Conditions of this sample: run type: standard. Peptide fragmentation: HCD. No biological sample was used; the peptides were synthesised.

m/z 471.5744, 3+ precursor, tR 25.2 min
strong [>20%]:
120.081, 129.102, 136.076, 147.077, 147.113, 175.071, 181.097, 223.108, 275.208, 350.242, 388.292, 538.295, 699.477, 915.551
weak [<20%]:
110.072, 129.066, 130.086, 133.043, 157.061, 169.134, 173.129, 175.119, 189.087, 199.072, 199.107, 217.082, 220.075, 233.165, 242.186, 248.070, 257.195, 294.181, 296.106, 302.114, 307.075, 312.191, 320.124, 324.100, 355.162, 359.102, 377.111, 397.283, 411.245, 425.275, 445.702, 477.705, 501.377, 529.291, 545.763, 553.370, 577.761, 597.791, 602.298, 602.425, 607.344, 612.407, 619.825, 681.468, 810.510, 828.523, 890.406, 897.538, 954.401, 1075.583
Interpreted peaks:
ion	m/z
y1 +K	147.113
y2 +K	275.208
y3 +L	388.292
y4 +L	501.377
y5 +T	602.425
y6 +P	699.477
y6++	350.242
y7 +E	828.523
y8 +S	915.551
y9 +C(cam)	1075.583
y9++	538.295
y10++ +Y	619.825
b2 +SS	175.071
y1-H2O	129.102
y1-NH3	130.086
y2-H2O	257.195
y6-H2O	681.468
y7-H2O	810.510
y8-H2O	897.538
y9-H2O++	529.291
b2-H2O	157.061
b3-H2O	320.124
a2	147.077
PT-H2O internal	181.097
SE-CO internal	189.087
SE-H2O internal	199.072
PT internal	199.107
SE internal	217.082
C(cam)S-CO internal	220.075
LK internal	242.186
C(cam)S internal	248.070
PTL-H2O internal	294.181
YC(cam)-CO internal	296.106
PTL internal	312.191
YC(cam) internal	324.100
C(cam)SE-H2O internal	359.102
C(cam)SE internal	377.111
PTLL internal	425.275
PTLLK internal	553.370
immonium C(cam)	133.043
immonium Y	136.076
First choice: SSYC(cam)SEPTLLKK
Certainty: 0.99
Not ruled out: n/a
Matched intensity: 76% | Measured neutral mass: 1411.701 Da